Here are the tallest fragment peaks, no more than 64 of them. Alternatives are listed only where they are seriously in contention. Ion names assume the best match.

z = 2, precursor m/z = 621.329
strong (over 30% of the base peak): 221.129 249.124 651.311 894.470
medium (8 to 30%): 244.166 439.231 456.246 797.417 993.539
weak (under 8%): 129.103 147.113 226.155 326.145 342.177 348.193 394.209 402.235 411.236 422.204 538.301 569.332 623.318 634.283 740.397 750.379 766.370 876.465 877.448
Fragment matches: 147.113 y1 +K; 244.166 y2 +P; 456.246 y4 +PD; 569.332 y5 +L; 740.397 y7 +GN; 797.417 y8 +G; 894.470 y9 +P; 993.539 y10 +V; 249.124 b2 +TF; 348.193 b3 +V; 129.103 y1-H2O; 226.155 y2-H2O; 876.465 y9-H2O; 877.448 y9-NH3; 221.129 a2; 326.145 PGGN internal; 342.177 GGNL internal; 439.231 PGGNL internal
Leading candidate: TFVPGGNLPDPK 99%
Mods: none | Chemical formula: C57H88N14O17 | Monoisotopic mass: 1240.6452 Da | Matched intensity: 79% | Protein's organism: Trichoplusia ni | Neutral mass: 1240.643 Da | Residues whose order the peaks leave open: T1-F2, G6-N7, P9-D10

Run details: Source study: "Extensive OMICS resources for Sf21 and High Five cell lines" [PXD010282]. Species in the dataset: Spodoptera frugiperda and Trichoplusia ni. Sample conditions: strain: High Five; material: cells; extract: tryptic peptides, high pH reversed-phase prefractionated; method: MaxQuant Andromeda peak list, HCD FTMS. The peptides result from digestion with trypsin. The peak lists were processed by MaxQuant, which moves fragments of known charge to their 1+ m/z.